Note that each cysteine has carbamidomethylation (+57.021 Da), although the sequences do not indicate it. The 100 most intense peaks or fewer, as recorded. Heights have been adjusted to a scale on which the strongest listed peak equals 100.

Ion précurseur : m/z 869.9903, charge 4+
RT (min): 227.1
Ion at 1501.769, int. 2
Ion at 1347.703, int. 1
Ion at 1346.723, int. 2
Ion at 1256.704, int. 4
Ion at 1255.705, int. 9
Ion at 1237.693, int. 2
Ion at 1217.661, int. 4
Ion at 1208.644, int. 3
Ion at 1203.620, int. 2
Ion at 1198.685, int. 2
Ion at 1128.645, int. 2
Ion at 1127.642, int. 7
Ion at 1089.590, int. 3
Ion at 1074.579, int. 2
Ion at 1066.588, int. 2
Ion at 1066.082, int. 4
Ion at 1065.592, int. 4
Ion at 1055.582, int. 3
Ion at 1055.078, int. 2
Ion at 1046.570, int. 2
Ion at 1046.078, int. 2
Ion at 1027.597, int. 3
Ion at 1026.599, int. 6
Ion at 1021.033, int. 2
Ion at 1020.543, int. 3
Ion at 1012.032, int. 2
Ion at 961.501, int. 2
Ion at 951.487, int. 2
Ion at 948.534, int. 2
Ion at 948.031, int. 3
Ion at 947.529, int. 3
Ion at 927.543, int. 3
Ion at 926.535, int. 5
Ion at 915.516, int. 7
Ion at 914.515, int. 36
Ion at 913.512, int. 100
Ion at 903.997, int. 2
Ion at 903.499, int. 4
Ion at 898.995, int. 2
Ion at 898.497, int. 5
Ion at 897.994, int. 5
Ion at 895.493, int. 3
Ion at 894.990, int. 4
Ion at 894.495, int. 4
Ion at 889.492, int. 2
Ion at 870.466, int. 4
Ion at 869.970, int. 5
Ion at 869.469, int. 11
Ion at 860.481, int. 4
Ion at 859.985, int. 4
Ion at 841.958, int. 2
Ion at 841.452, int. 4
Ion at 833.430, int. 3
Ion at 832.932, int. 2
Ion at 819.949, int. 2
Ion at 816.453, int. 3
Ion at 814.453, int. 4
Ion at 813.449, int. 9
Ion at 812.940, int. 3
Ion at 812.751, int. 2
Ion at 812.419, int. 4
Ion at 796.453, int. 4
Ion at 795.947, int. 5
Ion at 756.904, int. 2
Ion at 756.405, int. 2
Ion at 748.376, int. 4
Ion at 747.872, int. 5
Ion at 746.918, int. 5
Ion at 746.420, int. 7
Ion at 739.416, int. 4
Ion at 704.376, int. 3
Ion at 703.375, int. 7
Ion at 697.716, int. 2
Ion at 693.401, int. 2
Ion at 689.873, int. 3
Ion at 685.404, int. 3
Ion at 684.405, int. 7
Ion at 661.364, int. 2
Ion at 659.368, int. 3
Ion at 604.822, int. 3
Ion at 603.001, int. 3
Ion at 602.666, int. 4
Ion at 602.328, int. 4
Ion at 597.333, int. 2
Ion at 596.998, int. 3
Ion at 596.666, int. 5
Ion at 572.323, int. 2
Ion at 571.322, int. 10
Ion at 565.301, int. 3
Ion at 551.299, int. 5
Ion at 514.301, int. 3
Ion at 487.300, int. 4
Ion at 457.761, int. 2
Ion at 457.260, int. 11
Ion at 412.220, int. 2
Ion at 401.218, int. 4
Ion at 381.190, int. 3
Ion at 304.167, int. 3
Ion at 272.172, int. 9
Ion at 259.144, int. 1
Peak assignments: y4 487.300, y5 +D 602.328, y6 +T 703.375, y7 +I 816.453, y8 +P 913.512, y8^2+ 457.260, y9 +I 1026.599, y10 +T 1127.642, y11 +A 1198.685, y12 +G 1255.705, b3 +GVF 304.167, b4 +P 401.218, b7 +PQL 739.416, b14^2+ 756.405, b15^2+ +I 812.940, b16^2+ +G 841.452, b17^2+ +L 897.994, b18^2+ +V 947.529, b20^2+ +QS 1055.078, y12-H2O 1237.693, b16-NH3^2+ 832.932, b17-NH3^2+ 889.492, b20-H2O^2+ 1046.078, b24-NH3^2+ 1217.661, internal PPQLE 565.301, y8^2+ iso1 457.761, y6 iso1 704.376, b14^2+ iso1 756.904, b16-NH3^2+ iso1 833.430, b16^2+ iso1 841.958, b17^2+ iso1 898.497, b17^2+ iso2 898.995, y8 iso1 914.515, y8 iso2 915.516, b18^2+ iso1 948.031, b18^2+ iso2 948.534, y9 iso1 1027.597, b20-H2O^2+ iso1 1046.570, b20^2+ iso1 1055.582, y10 iso1 1128.645, y12 iso1 1256.704
Rank 1: GVFPPQLEKPTM[+15.9949]AVIGLVQSLGATIPITDLQAR [confident]
Bonds covered: 18 of 32
Neutral mass: 3475.932 Da
Order taken from the database: G1-F3, P5-L7, E8-V14, Q19-S20, L30-R33

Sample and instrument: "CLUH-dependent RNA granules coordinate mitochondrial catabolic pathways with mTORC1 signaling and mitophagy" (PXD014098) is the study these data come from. The sample analysed here came from Mus musculus. The sample: material: primary hepatocytes; genotype: liver-specific Cluh knockout. The digestion used trypsin. Fragment spectra were generated by HCD and measured on Q Exactive.